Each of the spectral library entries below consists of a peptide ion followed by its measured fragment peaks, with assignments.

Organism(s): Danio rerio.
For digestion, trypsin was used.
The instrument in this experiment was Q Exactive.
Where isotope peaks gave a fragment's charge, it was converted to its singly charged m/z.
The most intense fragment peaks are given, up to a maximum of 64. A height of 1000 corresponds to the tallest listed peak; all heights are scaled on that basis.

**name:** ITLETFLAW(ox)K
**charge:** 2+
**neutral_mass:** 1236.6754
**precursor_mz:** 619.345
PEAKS
	101.071(282)
	102.055(84) [imm(E)]
	110.071(68)
	120.081(421) [imm(F)]
	123.117(53)
	129.102(156) [y(1)-18]
	130.065(48)
	130.086(99) [y(1)-17]
	136.076(250)
	140.143(99)
	142.123(274)
	147.113(239) [y(1)]
	152.107(72)
	169.133(82)
	175.086(130)
	175.119(172)
	187.108(43)
	187.144(1000) [a(2)]
	197.128(351) [b(2)-18]
	199.180(453)
	201.124(55)
	207.112(56)
	215.139(728) [b(2)]
	227.174(103)
	229.995(109)
	233.164(48) [FL-28 internal]
	242.149(150)
	243.134(207) [LE internal]
	248.005(44)
	249.123(79) [TF internal]
	257.091(45)
	261.159(60) [FL internal]
	274.119(73) [AW(ox) internal]
	310.212(180) [b(3)-18]
	331.176(135) [y(2)-18]
	344.183(73) [TLE internal]
	345.222(104)
	349.187(352) [y(2)]
	355.234(144)
	362.208(46) [TFL internal]
	372.189(58)
	419.221(223)
	420.224(398) [y(3)]
	433.244(49) [TFLA internal]
	467.091(82)
	473.235(42)
	492.294(251)
	533.304(190) [y(4)]
	562.290(53)
	571.328(106)
	621.336(244)
	680.376(216) [y(5)]
	734.419(324)
	781.423(485) [y(6)]
	881.486(252)
	882.489(354)
	892.453(87) [y(7)-18]
	910.465(475) [y(7)]
	991.534(302)
	992.512(137)
	1009.543(464)
	1011.538(87)
	1023.549(602) [y(8)]
	1124.598(344) [y(9)]
END
How sure: fairly confident

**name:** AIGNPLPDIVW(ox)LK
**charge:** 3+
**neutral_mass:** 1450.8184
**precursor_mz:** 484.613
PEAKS
	102.055(11)
	102.092(88)
	118.086(17)
	120.081(71)
	123.117(11)
	127.050(11)
	129.102(33) [y(1)-18]
	130.086(30) [y(1)-17]
	136.075(21)
	141.102(12)
	147.113(39) [y(1)]
	157.133(223) [a(2)]
	169.097(32)
	172.072(31)
	175.086(29)
	183.149(87)
	184.169(83)
	185.092(20)
	185.128(152) [b(2)]
	201.123(17)
	203.064(64)
	211.144(31)
	213.087(131)
	213.158(11)
	221.092(15)
	229.118(17)
	235.036(103)
	237.123(14)
	240.135(11)
	242.150(20) [b(3)]
	244.165(18)
	260.197(29) [y(2)]
	269.125(42) [GNP internal]
	269.672(26)
	270.158(44)
	277.083(1000)
	282.181(31)
	285.155(30) [IGN internal]
	302.148(28)
	311.170(38)
	326.170(150) [LPD internal]
	328.197(42) [a(4)]
	340.163(35)
	354.212(12)
	356.193(289) [b(4)]
	397.247(22)
	408.227(12)
	415.235(14) [IVW(ox) internal]
	425.241(59) [PDIV internal]
	427.234(32)
	436.219(123) [b(5)-17]
	443.755(21) [y(7)(2+)]
	444.260(181) [y(3)-18]
	453.246(108) [b(5)]
	462.271(49) [y(3)]
	561.340(36) [y(4)]
	579.309(13)
	627.314(53) [PDIVW(ox) internal]
	674.424(42) [y(5)]
	740.397(20) [PDIVW(ox)L internal]
	789.449(36) [y(6)]
	868.486(19) [y(7)-18]
	886.501(258) [y(7)]
	1016.508(17)
END
How sure: fairly confident